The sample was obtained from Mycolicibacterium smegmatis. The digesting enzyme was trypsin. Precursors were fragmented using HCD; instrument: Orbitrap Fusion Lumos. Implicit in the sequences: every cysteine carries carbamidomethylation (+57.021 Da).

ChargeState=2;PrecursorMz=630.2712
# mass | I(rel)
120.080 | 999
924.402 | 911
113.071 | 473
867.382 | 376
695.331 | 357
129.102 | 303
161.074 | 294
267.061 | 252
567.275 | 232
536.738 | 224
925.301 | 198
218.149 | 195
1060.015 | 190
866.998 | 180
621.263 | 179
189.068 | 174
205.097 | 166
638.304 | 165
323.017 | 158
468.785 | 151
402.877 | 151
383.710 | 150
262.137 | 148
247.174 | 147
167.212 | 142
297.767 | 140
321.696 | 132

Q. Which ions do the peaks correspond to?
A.
mz,ion
120.080,imm F
129.102,y1-H2O
161.074,a2
189.068,b2
205.097,internal FG
218.149,y2
567.275,y5
621.263,precursor-H2O²⁺
695.331,y7
867.382,y9
924.402,y10

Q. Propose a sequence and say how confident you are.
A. GMFGGDGAYGEAK (almost certain)

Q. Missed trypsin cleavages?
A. Missed cleavages: none.

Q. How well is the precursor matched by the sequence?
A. Theoretical m/z 630.2717; mass error -0.8 ppm.